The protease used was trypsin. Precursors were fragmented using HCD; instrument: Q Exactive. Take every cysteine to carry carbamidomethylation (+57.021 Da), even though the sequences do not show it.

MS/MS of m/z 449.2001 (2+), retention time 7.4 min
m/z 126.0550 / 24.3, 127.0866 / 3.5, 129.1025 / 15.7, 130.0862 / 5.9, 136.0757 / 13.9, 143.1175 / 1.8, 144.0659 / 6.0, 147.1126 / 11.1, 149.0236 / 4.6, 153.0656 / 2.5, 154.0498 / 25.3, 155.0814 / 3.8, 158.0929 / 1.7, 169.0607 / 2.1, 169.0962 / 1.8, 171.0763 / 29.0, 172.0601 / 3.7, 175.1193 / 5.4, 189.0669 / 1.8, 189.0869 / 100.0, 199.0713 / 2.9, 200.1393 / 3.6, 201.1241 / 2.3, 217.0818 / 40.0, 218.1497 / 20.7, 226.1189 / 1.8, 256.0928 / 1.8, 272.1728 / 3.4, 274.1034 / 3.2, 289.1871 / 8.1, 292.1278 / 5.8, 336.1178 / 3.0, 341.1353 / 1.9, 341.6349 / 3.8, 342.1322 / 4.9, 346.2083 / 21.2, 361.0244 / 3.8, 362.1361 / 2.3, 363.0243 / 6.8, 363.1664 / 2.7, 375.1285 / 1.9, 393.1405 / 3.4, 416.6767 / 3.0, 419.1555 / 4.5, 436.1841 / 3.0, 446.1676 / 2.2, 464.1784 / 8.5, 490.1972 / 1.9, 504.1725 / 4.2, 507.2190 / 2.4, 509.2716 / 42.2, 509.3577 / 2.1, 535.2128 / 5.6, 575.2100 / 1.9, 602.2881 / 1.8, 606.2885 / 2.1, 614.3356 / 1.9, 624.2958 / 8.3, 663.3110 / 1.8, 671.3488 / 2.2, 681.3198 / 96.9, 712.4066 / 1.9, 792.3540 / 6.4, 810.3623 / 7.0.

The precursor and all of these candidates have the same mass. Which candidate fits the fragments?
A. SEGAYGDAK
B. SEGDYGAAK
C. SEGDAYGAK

B

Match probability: 0.99
Ions assigned: 147.1126 (y1) | 218.1497 (y2) | 289.1871 (y3) | 346.2083 (y4) | 509.2716 (y5) | 624.2958 (y6) | 681.3198 (y7) | 810.3623 (y8) | 217.0818 (b2) | 274.1034 (b3) | 129.1025 (y1-18) | 130.0862 (y1-17) | 200.1393 (y2-18) | 201.1241 (y2-17) | 606.2885 (y6-18) | 663.3110 (y7-18) | 792.3540 (y8-18) | 199.0713 (b2-18) | 256.0928 (b3-18) | 189.0869 (a2) | 292.1278 (YGA internal) | 336.1178 (GDY internal) | 363.1664 (YGAA internal) | 393.1405 (GDYG internal) | 136.0757 (Y immonium)